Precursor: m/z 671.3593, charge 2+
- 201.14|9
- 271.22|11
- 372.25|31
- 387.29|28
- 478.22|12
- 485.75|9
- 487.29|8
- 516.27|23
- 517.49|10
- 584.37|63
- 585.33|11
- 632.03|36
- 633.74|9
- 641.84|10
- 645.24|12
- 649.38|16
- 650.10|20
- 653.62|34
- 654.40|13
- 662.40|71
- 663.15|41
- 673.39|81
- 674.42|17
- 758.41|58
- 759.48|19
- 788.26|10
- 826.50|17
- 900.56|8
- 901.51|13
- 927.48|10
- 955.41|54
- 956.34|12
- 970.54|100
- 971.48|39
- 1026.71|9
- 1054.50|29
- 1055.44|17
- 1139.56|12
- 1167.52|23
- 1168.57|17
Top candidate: GTGRPDLEEVLR [very strong, 99%]
Modified residues: none
Elemental formula: C56H96N18O20
Explained intensity: 66%
Cleavages seen: 7 of 11
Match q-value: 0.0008
Stretches of unproven order: G1-R4, P5-D6
Identified fragments: 271.22 y2-NH3 | 372.25 b4 | 387.29 y3 | 478.22 b9^2+ | 485.75 y8^2+ | 516.27 y4 | 584.37 b6 | 585.33 b6 isotope | 645.24 y5 | 662.40 prec-H2O^2+ | 758.41 y6 | 759.48 y6 isotope | 826.50 b8 | 927.48 a9 | 955.41 b9 | 956.34 b9 isotope | 970.54 y8 | 971.48 y8 isotope | 1054.50 b10 | 1055.44 b10 isotope | 1139.56 a11 | 1167.52 b11 | 1168.57 b11 isotope

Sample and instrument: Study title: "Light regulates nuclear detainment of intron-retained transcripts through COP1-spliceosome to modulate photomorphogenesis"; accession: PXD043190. The sample was obtained from Arabidopsis thaliana. Recorded for this sample: genotype: DCS5 overexpression (YFP tag); treatment: immunoprecipitation bait DCS5 (YFP tag). enzyme=trypsin. How were the spectra acquired? On Orbitrap Fusion, using HCD. Fragment m/z values are accurate only to about 0.5.